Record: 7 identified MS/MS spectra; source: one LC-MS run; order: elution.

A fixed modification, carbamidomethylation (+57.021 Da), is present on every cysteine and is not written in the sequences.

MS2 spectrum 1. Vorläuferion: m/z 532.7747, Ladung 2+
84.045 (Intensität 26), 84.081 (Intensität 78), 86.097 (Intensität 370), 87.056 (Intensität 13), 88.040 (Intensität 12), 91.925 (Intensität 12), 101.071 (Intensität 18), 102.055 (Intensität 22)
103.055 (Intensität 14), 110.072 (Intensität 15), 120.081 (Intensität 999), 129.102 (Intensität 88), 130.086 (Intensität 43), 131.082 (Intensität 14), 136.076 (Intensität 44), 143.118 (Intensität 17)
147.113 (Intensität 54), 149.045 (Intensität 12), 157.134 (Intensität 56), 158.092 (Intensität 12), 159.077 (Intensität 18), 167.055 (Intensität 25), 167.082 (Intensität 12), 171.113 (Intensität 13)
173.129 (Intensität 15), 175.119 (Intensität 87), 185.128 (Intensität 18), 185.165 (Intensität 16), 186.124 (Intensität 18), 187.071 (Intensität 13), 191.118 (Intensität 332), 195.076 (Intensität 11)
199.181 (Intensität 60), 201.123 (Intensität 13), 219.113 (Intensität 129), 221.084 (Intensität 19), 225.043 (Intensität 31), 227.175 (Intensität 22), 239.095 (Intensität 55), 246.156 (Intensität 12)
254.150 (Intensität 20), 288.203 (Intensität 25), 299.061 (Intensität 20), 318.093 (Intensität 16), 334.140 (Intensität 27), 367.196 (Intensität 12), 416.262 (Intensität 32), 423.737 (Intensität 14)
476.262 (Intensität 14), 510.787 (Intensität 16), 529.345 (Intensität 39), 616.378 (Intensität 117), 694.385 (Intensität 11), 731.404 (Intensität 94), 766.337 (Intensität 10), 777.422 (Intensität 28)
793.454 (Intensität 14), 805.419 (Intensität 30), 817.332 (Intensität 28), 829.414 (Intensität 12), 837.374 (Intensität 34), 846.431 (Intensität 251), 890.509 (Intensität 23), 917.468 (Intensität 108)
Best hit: FADDSLQLR
Chance of being right: 0.99
Mass error: +4.7 ppm
Precursor neutral mass: 1063.535 Da
Matched peaks:
84.045	imm(Q-NH3)
86.097	imm(L/I)
88.040	imm(D)
101.071	imm(Q)
120.081	imm(F)
158.092	y1-NH3
159.077	internal AD-CO
173.129	internal SL-CO
175.119	y1
187.071	internal AD
191.118	a2
201.123	internal SL
219.113	b2
288.203	y2
318.093	internal DDS
334.140	b3
416.262	y3
529.345	y4
616.378	y5
731.404	y6
846.431	y7
917.468	y8

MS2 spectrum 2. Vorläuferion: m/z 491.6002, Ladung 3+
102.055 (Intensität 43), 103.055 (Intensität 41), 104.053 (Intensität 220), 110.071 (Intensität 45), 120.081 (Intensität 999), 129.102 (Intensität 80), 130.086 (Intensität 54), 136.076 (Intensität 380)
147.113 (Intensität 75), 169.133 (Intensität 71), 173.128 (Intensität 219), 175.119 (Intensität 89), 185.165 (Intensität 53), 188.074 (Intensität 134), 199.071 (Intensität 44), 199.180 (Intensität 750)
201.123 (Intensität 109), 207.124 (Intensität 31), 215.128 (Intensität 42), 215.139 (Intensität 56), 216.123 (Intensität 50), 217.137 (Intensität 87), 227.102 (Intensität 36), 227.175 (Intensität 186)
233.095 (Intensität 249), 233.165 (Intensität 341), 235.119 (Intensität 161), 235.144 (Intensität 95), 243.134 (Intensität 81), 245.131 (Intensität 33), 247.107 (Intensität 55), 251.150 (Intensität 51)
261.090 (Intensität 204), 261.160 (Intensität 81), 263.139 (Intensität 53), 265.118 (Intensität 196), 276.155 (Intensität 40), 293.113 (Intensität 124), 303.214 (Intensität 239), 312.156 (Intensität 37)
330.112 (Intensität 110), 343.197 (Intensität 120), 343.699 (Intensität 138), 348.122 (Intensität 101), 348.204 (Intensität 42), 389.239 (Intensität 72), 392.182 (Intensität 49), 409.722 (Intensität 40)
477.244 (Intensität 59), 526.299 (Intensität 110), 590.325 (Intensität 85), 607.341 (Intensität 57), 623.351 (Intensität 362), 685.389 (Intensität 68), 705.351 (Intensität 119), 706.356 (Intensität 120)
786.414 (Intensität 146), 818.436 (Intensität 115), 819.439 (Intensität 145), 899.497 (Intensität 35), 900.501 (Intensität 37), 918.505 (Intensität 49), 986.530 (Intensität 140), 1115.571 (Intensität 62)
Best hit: LIMESIYPHLEK
Chance of being right: 0.99
Mass error: +2.9 ppm
Precursor neutral mass: 1471.779 Da
Matched peaks:
102.055	imm(E)
104.053	imm(M)
110.071	imm(H)
129.102	y1-H2O
130.086	y1-NH3
136.076	imm(Y)
147.113	y1
199.180	a2
227.175	b2
276.155	y2
330.112	internal MES-H2O
348.122	internal MES
348.204	internal PHL
389.239	y3
477.244	internal PHLE
526.299	y4
623.351	y5
786.414	y6
899.497	y7
900.501	y7 isotope
986.530	y8
1115.571	y9

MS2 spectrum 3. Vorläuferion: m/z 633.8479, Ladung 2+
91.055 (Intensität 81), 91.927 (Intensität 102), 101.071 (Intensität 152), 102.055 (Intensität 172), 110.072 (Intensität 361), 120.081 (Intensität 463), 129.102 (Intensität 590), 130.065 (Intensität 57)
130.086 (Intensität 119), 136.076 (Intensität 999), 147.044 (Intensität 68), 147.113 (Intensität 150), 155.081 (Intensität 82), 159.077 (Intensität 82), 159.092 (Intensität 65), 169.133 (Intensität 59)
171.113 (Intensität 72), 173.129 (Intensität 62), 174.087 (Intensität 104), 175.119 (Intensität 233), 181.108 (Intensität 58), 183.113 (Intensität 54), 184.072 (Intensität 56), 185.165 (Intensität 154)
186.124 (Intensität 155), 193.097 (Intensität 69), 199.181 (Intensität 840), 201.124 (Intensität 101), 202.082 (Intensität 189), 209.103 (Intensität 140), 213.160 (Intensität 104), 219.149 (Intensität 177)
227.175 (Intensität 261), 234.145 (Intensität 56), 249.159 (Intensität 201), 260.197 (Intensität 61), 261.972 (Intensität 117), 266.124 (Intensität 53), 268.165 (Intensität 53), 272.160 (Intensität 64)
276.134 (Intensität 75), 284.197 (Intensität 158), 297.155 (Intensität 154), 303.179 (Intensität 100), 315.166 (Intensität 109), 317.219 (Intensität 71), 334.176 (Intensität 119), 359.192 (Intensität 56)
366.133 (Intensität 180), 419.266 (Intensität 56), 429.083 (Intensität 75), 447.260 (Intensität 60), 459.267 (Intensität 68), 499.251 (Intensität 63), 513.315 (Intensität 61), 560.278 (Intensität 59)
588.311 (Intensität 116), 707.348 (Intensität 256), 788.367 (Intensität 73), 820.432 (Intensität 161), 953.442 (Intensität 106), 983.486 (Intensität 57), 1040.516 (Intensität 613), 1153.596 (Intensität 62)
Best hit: IIGYIFQEQR
Chance of being right: 0.99
Mass error: +3.5 ppm
Precursor neutral mass: 1265.681 Da
Matched peaks:
101.071	imm(Q)
102.055	imm(E)
120.081	imm(F)
136.076	imm(Y)
171.113	internal IG
175.119	y1
199.181	a2
227.175	b2
276.134	internal FQ
284.197	b3
303.179	y2
334.176	internal IGY
419.266	a4
447.260	b4
560.278	y4
707.348	y5
820.432	y6
983.486	y7
1040.516	y8
1153.596	y9

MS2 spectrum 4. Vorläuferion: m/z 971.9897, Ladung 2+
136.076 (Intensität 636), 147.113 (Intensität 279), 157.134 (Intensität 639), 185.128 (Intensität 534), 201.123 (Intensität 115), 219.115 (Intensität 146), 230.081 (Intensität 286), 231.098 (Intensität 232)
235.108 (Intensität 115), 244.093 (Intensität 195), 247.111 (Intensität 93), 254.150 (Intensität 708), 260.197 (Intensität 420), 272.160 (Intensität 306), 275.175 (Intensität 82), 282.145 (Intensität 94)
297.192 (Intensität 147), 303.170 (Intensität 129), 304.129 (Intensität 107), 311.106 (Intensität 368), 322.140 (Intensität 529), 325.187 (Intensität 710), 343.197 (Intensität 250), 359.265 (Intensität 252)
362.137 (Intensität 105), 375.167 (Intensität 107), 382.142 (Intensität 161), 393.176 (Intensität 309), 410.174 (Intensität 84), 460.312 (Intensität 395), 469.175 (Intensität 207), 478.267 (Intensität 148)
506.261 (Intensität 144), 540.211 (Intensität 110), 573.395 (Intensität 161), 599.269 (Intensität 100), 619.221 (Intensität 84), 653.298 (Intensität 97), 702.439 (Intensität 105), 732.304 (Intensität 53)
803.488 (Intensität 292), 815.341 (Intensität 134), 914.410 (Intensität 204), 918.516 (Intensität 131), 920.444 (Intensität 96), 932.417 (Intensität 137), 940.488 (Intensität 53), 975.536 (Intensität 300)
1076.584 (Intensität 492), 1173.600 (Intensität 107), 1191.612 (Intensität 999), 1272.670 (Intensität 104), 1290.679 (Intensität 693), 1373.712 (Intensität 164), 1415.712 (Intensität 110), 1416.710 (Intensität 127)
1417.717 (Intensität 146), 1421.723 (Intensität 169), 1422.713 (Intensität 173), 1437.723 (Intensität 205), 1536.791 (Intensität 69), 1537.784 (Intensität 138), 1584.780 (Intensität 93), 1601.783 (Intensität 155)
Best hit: AISAYM[Oxidation]VDTGDTELTVLK
Chance of being right: 0.99
Mass error: +2.2 ppm
Precursor neutral mass: 1941.965 Da
Matched peaks:
136.076	imm(Y)
147.113	y1
157.134	a2
185.128	b2
201.123	internal IS
219.115	internal M[Oxidation]V-CO
231.098	internal TE
235.108	internal AY
247.111	internal M[Oxidation]V
254.150	b3-H2O
260.197	y2
272.160	b3
304.129	internal SAY-H2O
311.106	internal YM[Oxidation]
322.140	internal SAY
325.187	b4-H2O
343.197	b4
359.265	y3
362.137	internal M[Oxidation]VD
382.142	internal AYM[Oxidation]
410.174	internal YM[Oxidation]V
460.312	y4
469.175	internal SAYM[Oxidation]
478.267	a5
506.261	b5
573.395	y5
653.298	b6
702.439	y6
803.488	y7
918.516	y8
975.536	y9
1076.584	y10
1173.600	y11-H2O
1191.612	y11
1272.670	y12-H2O
1290.679	y12
1373.712	y13-CH4SO
1437.723	y13

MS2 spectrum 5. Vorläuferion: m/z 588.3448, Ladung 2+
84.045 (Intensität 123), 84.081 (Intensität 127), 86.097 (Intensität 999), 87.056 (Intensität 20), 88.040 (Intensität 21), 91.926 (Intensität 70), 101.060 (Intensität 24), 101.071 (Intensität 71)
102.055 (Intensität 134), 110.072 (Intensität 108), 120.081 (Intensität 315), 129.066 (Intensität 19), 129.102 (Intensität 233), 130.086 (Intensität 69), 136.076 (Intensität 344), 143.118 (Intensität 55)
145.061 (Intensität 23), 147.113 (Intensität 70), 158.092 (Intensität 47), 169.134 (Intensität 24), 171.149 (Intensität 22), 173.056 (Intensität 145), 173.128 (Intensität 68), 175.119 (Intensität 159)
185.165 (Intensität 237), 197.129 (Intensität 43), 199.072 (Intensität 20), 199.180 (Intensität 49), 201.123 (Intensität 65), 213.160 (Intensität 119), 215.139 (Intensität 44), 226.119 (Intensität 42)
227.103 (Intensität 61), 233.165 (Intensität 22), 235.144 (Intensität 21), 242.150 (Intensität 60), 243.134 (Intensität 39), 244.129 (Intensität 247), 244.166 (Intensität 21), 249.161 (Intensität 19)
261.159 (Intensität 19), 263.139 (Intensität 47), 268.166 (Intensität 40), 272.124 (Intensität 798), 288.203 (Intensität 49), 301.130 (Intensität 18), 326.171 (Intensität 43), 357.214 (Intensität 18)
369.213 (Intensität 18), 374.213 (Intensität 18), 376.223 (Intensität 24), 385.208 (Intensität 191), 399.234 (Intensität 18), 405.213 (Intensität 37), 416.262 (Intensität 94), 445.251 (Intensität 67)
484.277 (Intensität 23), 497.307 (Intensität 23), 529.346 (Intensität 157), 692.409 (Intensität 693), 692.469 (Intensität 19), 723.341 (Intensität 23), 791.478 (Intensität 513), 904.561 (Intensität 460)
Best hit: DGVLVYLQLR
Chance of being right: 0.99
Mass error: +3.4 ppm
Precursor neutral mass: 1174.675 Da
Matched peaks:
84.045	imm(Q-NH3)
86.097	imm(L/I)
88.040	a1
101.071	imm(Q)
136.076	imm(Y)
145.061	a2
158.092	y1-NH3
173.056	b2
175.119	y1
185.165	internal VL-CO
213.160	internal VL
235.144	internal VY-CO
242.150	internal LQ
244.129	a3
263.139	internal VY
272.124	b3
288.203	y2
357.214	a4
376.223	internal LVY
385.208	b4
399.234	y3-NH3
405.213	internal YLQ
416.262	y3
484.277	b5
529.346	y4
692.409	y5
791.478	y6
904.561	y7

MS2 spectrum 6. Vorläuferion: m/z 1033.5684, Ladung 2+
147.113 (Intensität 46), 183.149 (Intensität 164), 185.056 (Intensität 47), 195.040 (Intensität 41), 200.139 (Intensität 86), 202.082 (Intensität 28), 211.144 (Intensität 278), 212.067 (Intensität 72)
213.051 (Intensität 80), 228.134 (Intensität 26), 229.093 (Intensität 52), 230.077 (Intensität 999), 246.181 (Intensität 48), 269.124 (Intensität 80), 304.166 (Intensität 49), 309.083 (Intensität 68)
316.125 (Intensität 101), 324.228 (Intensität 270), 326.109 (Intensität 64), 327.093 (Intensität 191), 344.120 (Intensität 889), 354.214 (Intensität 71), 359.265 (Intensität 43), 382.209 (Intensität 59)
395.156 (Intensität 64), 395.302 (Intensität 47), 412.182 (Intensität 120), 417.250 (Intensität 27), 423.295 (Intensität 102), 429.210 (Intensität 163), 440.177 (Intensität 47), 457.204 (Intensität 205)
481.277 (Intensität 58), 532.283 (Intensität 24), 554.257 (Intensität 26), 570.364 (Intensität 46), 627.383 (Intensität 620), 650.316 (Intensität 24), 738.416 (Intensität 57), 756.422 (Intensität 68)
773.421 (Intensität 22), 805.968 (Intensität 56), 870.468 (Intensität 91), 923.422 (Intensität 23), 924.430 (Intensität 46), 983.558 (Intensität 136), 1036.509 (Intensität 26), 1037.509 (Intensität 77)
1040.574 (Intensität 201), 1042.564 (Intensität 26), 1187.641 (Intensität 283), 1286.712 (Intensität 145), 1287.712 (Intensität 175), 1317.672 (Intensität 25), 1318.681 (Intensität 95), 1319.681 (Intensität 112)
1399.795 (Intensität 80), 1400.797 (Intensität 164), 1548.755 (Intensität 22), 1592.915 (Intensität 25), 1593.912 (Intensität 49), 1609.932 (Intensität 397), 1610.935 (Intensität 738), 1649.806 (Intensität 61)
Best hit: DNNIPIIVFGLNEPGNIVK
Chance of being right: 0.99
Mass error: +0.7 ppm
Precursor neutral mass: 2065.122 Da
Matched peaks:
147.113	y1
183.149	internal IP-CO
200.139	internal NI-CO
202.082	a2
211.144	internal IP
212.067	b2-H2O
213.051	b2-NH3
228.134	internal NI
229.093	internal NN
230.077	b2
246.181	y2
269.124	internal PGN
304.166	internal VFG
316.125	a3
324.228	internal IPI
326.109	b3-H2O
327.093	b3-NH3
344.120	b3
359.265	y3
382.209	internal PGNI
417.250	internal IVFG
423.295	internal PIIV
429.210	a4
440.177	b4-NH3
457.204	b4
481.277	internal PGNIV
554.257	b5
570.364	internal PIIVF
627.383	y6
650.316	b6-NH3
738.416	y7-H2O
756.422	y7
870.468	y8
983.558	y9
1040.574	y10
1187.641	y11
1286.712	y12
1287.712	y12 isotope
1399.795	y13
1592.915	y15-NH3
1609.932	y15
1610.935	y15 isotope

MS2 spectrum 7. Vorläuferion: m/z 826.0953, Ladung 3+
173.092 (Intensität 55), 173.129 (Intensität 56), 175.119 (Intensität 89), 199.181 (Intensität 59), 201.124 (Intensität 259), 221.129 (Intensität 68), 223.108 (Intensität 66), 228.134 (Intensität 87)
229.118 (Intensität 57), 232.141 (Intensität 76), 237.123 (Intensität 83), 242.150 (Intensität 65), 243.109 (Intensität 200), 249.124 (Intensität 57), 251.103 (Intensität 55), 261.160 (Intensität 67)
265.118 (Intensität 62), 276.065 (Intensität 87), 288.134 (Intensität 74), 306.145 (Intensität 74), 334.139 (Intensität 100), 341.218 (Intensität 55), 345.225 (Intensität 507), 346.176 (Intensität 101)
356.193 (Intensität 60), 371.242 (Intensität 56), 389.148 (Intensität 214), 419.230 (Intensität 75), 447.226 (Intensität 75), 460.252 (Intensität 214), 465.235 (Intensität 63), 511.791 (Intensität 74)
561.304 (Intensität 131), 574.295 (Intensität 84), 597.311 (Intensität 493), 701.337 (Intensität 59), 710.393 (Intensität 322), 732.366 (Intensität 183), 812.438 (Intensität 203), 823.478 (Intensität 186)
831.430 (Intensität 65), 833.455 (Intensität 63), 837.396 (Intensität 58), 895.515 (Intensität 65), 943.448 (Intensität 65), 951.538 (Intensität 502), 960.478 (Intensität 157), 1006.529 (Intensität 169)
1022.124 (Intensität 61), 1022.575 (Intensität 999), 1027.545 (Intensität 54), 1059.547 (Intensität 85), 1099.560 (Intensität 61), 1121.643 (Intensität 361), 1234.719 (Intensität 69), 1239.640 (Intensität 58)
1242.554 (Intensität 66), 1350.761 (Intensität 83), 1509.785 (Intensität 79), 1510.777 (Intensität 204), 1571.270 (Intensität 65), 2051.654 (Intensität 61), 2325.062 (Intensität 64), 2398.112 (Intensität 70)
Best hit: LSYTFNQLCDLVAGALIHDLGR
Chance of being right: 0.99
Mass error: +2.4 ppm
Precursor neutral mass: 2475.264 Da
Matched peaks:
173.129	a2
175.119	y1
201.124	b2
221.129	internal TF-CO
223.108	internal SY-CO
228.134	internal VAG
229.118	internal DL
232.141	y2
237.123	internal YT-CO
242.150	internal QL
243.109	internal NQ
249.124	internal TF
251.103	internal SY
265.118	internal YT
276.065	internal CD
341.218	internal LVAG
345.225	y3
346.176	b3-H2O
356.193	internal NQL
389.148	internal LCD
447.226	b4-H2O
460.252	y4
465.235	b4
511.791	y10++
597.311	y5
710.393	y6
823.478	y7
951.538	y9
1006.529	y18++
1022.575	y10
1121.643	y11
1234.719	y12
1242.554	b10
1509.785	y14

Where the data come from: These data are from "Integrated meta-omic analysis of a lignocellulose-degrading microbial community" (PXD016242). Sample details: organism: SEM1b microbial consortium (Ruminiclostridium thermocellum, Coprothermobacter proteolyticus, Methanothermobacter thermautotrophicus and others); material: cells from culture; medium: spruce cellulose medium; time: 13 h. The proteins were cleaved with trypsin. Recorded with HCD fragmentation (instrument: Q Exactive).